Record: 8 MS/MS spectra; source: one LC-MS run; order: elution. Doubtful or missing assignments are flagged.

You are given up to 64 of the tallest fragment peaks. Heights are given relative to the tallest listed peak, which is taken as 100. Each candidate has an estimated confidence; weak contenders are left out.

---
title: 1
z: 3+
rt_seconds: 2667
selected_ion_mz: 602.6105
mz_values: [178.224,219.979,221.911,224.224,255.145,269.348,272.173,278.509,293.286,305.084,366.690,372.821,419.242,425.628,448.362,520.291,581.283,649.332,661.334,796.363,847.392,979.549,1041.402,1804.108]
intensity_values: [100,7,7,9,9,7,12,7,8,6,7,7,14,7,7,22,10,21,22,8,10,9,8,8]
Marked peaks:
272.17 → y2
419.24 → y3
520.29 → y4
649.33 → y5
796.36 → y6
661.33 → b6
255.15 → y2-17
581.28 → precursor-64^3+
Top candidate: KPYASNFSDM[Oxidation]ETFPR
Estimated probability: 0.90
Alternative assignments: none found
Calculated monoisotopic mass: 1804.8090 Da | Cleavages seen: 6 of 14 | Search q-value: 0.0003 | From protein: Plasmodium RESA N-terminal domain-containing protein (PBANKA_1229000, A0A509AMG6)

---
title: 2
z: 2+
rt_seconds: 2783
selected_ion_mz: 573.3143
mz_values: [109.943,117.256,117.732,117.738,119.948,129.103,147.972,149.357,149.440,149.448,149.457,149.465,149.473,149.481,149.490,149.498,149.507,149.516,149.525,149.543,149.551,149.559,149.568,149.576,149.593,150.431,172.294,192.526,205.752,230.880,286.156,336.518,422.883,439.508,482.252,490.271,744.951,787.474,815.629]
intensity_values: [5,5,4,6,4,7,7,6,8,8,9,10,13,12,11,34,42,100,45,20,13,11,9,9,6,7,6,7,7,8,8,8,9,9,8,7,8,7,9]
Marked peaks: none made
Top candidate: no confident match

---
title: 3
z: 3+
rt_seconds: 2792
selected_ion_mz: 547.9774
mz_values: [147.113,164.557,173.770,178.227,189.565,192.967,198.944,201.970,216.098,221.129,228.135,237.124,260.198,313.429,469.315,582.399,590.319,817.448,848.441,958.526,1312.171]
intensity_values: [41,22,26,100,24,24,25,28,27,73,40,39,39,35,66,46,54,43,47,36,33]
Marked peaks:
147.11 → y1
260.20 → y2
590.32 → y5
817.45 → y7
469.32 → b4
582.40 → b5
Top candidate: KQVLINENLNTDIK
Estimated probability: 0.90
Alternative assignments: none found
Calculated monoisotopic mass: 1640.9097 Da | Cleavages seen: 6 of 13 | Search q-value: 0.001 | From protein: glutamate synthase (NADH) (PBANKA_1009500, A0A509AMP0)

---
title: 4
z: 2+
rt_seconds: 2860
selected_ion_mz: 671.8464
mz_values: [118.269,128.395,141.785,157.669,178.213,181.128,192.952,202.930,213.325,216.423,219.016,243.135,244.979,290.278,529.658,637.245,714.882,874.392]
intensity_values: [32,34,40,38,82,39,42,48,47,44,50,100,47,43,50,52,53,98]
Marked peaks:
874.39 → y8
243.14 → b2
Top candidate: IELLNSPDENAK
Estimated probability: 0.55
Alternative assignments: none found

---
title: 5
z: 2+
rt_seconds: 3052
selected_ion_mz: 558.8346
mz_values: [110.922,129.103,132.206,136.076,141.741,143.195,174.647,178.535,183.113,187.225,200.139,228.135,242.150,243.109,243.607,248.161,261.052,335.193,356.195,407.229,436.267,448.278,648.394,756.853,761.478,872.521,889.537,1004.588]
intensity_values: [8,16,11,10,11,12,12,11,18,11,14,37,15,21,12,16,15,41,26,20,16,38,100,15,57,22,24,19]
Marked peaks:
248.16 → y2
335.19 → y3
448.28 → y4
648.39 → y6
761.48 → y7
889.54 → y8
228.14 → b2
356.20 → b3
129.10 → y1-18
436.27 → y8-18^2+
200.14 → a2
242.15 → int QI
243.11 → int NQ
Top candidate: LNQISIISTK
Estimated probability: 0.99
Alternative assignments: none found
Calculated monoisotopic mass: 1115.6550 Da | Cleavages seen: 6 of 9 | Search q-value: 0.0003 | From protein: Serine repeat antigen 1 (PBANKA_0305100, A0A509AH14)

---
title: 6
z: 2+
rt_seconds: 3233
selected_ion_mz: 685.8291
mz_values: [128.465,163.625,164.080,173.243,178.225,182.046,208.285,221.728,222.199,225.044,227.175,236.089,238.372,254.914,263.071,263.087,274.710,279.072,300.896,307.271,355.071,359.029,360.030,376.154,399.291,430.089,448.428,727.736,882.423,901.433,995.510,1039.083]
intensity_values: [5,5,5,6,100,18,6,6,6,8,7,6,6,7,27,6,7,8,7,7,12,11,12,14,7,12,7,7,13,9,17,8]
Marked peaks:
882.42 → y7
995.51 → y8
263.07 → b2
376.15 → b3
Top candidate: DM[Oxidation]LLDQEYLSK
Estimated probability: 0.90
Alternative assignments: none found
Calculated monoisotopic mass: 1369.6435 Da | Cleavages seen: 3 of 10 | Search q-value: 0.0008 | From protein: Dynein heavy chain, putative (PBANKA_0214000, A0A509ADV1)

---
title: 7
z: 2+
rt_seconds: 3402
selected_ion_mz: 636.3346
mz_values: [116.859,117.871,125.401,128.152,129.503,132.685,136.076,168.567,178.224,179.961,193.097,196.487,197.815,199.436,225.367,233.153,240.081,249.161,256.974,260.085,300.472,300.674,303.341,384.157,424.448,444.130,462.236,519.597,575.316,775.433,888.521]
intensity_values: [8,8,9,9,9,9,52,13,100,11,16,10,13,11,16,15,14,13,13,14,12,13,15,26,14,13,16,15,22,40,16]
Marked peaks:
462.24 → y4
575.32 → y5
775.43 → y7
888.52 → y8
384.16 → b3
193.10 → a2
136.08 → Imm-Y
Top candidate: GYYISIISNNK
Estimated probability: 0.90
Alternative assignments: none found
Calculated monoisotopic mass: 1270.6558 Da | Cleavages seen: 4 of 10 | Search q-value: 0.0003 | From protein: Secreted ookinete protein (PBANKA_1113400, A0A509ANV7)

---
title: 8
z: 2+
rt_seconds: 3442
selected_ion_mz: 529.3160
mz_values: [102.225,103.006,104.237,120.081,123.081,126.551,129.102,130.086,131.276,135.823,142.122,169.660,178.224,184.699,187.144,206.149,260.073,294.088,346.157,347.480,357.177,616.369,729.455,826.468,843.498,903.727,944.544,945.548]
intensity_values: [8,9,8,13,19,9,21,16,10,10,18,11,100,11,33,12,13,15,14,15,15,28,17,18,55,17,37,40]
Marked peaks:
616.37 → y5
729.46 → y6
843.50 → y7
944.54 → y8
129.10 → y1-18
130.09 → y1-17
826.47 → y7-17
187.14 → a2
357.18 → int INE
945.55 → y8 iso1
Top candidate: ITNINELLK
Estimated probability: 0.95
Alternative assignments: none found
Calculated monoisotopic mass: 1056.6179 Da | Cleavages seen: 4 of 8 | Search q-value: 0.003 | From protein: VPS13 domain-containing protein, putative (PBANKA_1359300, A0A509AQW2)

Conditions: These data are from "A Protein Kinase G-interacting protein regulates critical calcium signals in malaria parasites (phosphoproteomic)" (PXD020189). The analysed material came from Plasmodium berghei ANKA. The study examines how the cGMP-dependent protein kinase PKG controls calcium signals in malaria parasites through its partner protein ICM1. Phosphoproteomic analysis in Plasmodium berghei gametocytes maps a densely phosphorylated ICM1 region whose phosphorylation depends on PKG activity. Proteins separated by SDS-PAGE, 180-220 kDa band excised, in-gel trypsin digestion, TiO2 then Fe-NTA phosphopeptide enrichment; nanoLC C18 90 min gradient, Orbitrap Fusion Lumos DDA with HCD. Experimental condition: strain: ANKA. The peptides result from digestion with trypsin. Acquired on Orbitrap Fusion Lumos.